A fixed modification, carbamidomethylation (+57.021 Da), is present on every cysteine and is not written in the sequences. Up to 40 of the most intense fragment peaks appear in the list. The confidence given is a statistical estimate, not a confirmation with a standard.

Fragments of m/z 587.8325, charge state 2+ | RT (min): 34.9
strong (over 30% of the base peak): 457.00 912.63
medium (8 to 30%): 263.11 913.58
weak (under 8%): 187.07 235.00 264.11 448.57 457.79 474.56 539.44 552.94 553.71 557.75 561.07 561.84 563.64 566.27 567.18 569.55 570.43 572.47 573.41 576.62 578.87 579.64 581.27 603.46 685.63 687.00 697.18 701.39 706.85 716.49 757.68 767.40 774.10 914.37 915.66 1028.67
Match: MMPVIETLLK (0.99)
Formula: C53H95N11O14S2; Bond coverage: 4 of 9; Measured neutral mass: 1173.650 Da; Order not fixed by the main ion series: P3-V4, T7-K10
Assigned peaks:
a2	235.00
b2	263.11
y8^2	457.00
y4	474.56
b5	572.47
prec-H2O^2	578.87
y5	603.46
b6	701.39
y6	716.49
y8	912.63
y8+i	913.58

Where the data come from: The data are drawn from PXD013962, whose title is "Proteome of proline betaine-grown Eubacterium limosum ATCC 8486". Organism of origin: Eubacterium limosum. Experimental condition: strain: ATCC 8486; material: cells; medium: defined medium with 50 mM proline betaine; treatment: growth substrate proline betaine. Digestion was done with trypsin. The instrument used was Orbitrap Fusion. Fragment m/z values are accurate only to about 0.5.